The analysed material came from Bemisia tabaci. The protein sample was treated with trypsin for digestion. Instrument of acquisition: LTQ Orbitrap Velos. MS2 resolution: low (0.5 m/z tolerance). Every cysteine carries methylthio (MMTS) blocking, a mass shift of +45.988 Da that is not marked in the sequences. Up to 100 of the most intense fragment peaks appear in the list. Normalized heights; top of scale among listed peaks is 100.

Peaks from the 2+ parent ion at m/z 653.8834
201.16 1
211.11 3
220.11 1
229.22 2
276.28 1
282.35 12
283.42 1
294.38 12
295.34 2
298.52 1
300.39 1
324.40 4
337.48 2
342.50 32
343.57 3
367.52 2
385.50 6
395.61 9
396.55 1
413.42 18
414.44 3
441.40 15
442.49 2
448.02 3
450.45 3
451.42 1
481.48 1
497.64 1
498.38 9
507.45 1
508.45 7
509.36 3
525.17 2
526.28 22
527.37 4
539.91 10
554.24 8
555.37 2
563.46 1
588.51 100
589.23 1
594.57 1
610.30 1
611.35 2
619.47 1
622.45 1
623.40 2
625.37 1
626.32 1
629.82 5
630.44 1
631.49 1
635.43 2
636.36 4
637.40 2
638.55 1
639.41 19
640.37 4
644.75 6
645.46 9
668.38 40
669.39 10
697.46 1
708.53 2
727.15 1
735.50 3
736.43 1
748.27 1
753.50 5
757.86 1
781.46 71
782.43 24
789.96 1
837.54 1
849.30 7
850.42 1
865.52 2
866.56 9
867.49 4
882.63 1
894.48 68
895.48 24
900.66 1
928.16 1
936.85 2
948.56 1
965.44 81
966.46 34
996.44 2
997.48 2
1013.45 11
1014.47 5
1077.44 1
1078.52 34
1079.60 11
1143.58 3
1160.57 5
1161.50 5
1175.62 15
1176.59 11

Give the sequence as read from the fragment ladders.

Neutral mass 1305.752 Da (precursor m/z 653.8834, 2+).

y series, read from the C-terminus, beginning at water plus a proton (19.018):
y2 294.38: +275.36 = a gap consistent with F + K/Q, or K/Q + M(+15.99)
y3 441.40: +147.02 = F
y4 554.24: +112.84 = L/I
y5 668.38: +114.14 = N
y6 781.46: +113.08 = L/I
y7 894.48: +113.02 = L/I
y8 965.44: +70.96 = A
y9 1078.52: +113.08 = L/I
y10 1175.62: +97.10 = P
Intact peptide (MH+) less the final y ion: 131.14 = M

The b series goes from the N-terminus, and its starting value is a proton (1.007):
b2 229.22: +228.21 = a gap consistent with D + L/I, or E + V, or M + P, or N + N
b4 413.42: +184.20 = a gap consistent with A + L/I, or P + S
b5 526.28: +112.86 = L/I
b6 639.41: +113.13 = L/I
b7 753.50: +114.09 = N
b8 866.56: +113.06 = L/I
b9 1013.45: +146.89 = F
b10 1160.57: +147.12 = F
Going from the last b ion to the whole peptide (MH+ minus water): 128.18 = K/Q

Answer: the peptide is MPIALLNIFFK, with calculated mass 1305.752 Da. The masses do not tell L from I or K from Q, so that choice is not read from the ladders.

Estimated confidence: confident
Fragment annotation: 588.51: y10(2+); 965.44: y8; 781.46: y6; 894.48: y7; 668.38: y5; 966.46: y8 M+1; 1078.52: y9; 895.48: y7 M+1; 782.43: y6 M+1; 526.28: b5; 639.41: b6; 413.42: b4; 441.40: y3; 1175.62: y10; 294.38: y2; 1079.60: y9 M+1; 1013.45: b9; 1176.59: y10 M+1; 669.39: y5 M+1; 539.91: y9(2+); 498.38: a5; 866.56: b8; 554.24: y4; 508.45: b5-H2O; 753.50: b7; 1160.57: b10; 1014.47: b9 M+1; 1161.50: b10 M+1; 527.37: b5 M+1; 867.49: b8 M+1; 640.37: b6 M+1; 448.02: y7(2+); 735.50: b7-H2O; 1143.58: b10-NH3; 509.36: b5-H2O M+1; 414.44: b4 M+1; 211.11: b2-H2O; 229.22: b2; 611.35: a6; 442.49: y3 M+1; 996.44: b9-NH3; 555.37: y4 M+1; 997.48: b9-NH3 M+1